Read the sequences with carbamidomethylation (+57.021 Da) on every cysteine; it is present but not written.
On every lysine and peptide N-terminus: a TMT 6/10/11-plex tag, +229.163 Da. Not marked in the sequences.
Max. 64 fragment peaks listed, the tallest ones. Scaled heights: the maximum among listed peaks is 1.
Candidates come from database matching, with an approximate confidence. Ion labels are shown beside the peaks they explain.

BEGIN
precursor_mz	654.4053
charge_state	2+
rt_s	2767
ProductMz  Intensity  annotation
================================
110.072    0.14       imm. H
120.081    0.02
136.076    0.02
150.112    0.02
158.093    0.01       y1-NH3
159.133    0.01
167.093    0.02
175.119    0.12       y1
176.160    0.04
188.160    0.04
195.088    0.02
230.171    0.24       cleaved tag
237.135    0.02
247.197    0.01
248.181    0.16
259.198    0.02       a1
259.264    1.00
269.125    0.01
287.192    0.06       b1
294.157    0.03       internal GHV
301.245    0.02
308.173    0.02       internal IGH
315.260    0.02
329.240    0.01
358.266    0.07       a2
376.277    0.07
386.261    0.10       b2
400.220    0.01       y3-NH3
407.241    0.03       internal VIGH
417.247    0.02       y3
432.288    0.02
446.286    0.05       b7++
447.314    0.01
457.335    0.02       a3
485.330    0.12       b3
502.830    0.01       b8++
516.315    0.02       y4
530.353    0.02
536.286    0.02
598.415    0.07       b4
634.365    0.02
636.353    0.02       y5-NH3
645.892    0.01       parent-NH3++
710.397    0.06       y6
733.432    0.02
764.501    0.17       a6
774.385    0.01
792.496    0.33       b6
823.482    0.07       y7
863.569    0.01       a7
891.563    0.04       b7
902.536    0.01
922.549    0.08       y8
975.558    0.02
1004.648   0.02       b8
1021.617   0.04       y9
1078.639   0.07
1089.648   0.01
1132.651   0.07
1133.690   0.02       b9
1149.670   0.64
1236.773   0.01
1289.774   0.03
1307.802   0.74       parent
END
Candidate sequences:
* GVVIGHVLER | 0.99
Modified residues: only the fixed ones
Molecular formula: C56[13C]4H103N16[15N]O15
Mass error: +2.8 ppm
Explained intensity: 52%
Backbone bonds with an ion: 8 of 9
Source protein: Phenylalanine--tRNA ligase beta subunit (pheT, P17922)
Residues: 45-54
Organism: Bacillus subtilis

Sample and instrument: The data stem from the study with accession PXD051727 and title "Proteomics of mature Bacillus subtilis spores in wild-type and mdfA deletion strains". organism=Bacillus subtilis PY79. Sample conditions: strain: PY79; material: mature spores; extract: high pH reversed-phase peptide fraction; fraction: 5. The proteins were cleaved with trypsin. Acquisition was done on Orbitrap Fusion.